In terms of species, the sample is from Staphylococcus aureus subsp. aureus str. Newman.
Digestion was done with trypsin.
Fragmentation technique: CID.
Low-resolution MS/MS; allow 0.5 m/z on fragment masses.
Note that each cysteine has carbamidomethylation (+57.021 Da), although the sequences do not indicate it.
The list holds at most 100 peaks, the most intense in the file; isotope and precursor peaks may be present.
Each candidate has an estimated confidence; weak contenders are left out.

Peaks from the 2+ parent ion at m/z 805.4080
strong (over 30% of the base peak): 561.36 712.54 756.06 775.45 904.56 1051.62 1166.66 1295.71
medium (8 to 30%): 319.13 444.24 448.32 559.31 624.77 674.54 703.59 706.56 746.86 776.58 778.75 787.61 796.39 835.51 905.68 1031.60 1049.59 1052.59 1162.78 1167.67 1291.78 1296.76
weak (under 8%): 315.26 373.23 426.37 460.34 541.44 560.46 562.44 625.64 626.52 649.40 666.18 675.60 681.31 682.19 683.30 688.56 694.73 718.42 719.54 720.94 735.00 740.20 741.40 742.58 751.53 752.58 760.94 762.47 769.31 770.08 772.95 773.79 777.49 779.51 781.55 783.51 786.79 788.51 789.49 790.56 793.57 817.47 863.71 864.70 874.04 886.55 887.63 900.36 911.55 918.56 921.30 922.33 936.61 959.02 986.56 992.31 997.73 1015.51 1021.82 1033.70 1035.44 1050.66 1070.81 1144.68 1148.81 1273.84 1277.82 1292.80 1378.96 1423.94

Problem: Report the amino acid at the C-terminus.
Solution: Arginine (R)

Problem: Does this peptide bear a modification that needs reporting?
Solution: Modifications to report: none.

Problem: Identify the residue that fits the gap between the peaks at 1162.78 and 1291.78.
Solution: The residue mass of glutamate (E) is 129.04, which matches the gap of 129.00.

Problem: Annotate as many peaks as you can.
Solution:
m/z 319.13: y3 +SGR
m/z 448.32: y4 +E
m/z 561.36: y5 +L
m/z 674.54: y6 +I
m/z 775.45: y7 +T
m/z 904.56: y8 +E
m/z 1051.62: y9 +F
m/z 1166.66: y10 +D
m/z 1295.71: y11 +E
m/z 712.54: y12(2+) +K
m/z 756.06: y13(2+) +S
m/z 315.26: b3 +VSK
m/z 444.24: b4 +E
m/z 559.31: b5 +D
m/z 706.56: b6 +F
m/z 835.51: b7 +E
m/z 936.61: b8 +T
m/z 1049.59: b9 +I
m/z 1162.78: b10 +L
m/z 1291.78: b11 +E
m/z 886.55: y8-H2O
m/z 1033.70: y9-H2O
m/z 703.59: y12-H2O(2+)
m/z 426.37: b4-H2O
m/z 541.44: b5-H2O
m/z 817.47: b7-H2O
m/z 918.56: b8-H2O
m/z 1031.60: b9-H2O
m/z 1144.68: b10-H2O
m/z 796.39: p-H2O(2+)
m/z 560.46: b5+i
m/z 562.44: y5+i
m/z 675.60: y6+i
m/z 776.58: y7+i
m/z 905.68: y8+i
m/z 1050.66: b9+i
m/z 1052.59: y9+i
m/z 1167.67: y10+i
m/z 1292.80: b11+i
m/z 1296.76: y11+i

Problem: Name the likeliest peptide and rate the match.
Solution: VSKEDFETILESGR - 99%